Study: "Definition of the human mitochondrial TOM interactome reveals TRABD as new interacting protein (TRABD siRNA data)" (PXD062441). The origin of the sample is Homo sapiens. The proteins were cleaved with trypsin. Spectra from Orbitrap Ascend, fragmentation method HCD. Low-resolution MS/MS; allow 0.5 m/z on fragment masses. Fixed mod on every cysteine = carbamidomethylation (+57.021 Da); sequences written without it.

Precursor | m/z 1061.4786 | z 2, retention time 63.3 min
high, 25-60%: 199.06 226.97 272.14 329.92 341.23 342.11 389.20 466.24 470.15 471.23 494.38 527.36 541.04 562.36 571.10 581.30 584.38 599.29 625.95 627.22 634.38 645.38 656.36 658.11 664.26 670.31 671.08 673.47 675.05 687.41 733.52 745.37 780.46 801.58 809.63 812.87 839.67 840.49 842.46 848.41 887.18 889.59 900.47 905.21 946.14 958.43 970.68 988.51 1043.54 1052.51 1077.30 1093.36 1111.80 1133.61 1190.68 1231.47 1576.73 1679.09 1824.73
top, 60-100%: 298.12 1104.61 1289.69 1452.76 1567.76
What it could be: {"APEAWDYGQGFVNEEMIR(+10)": "very strong"}
Formula: C88[13C]6H134N20[15N]4O30S; Error: -3.5 ppm; Bond coverage: 8 of 17; Protein: NADH-cytochrome b5 reductase 3 (CYB5R3, P00387); Position in protein: 242-259; Species: Homo sapiens; Neutral mass: 2120.943 Da
Fragment annotation: 1289.69 -> y11, 1104.61 -> y9, 298.12 -> b3 or y2, 1452.76 -> y12, 1567.76 -> y13, 687.41 -> y5, 900.47 -> y7, 527.36 -> a5, 670.31 -> b6, 801.58 -> y6, 1052.51 -> prec-H2O^2, 645.38 -> y11^2, 341.23 -> a4, 1824.73 -> b16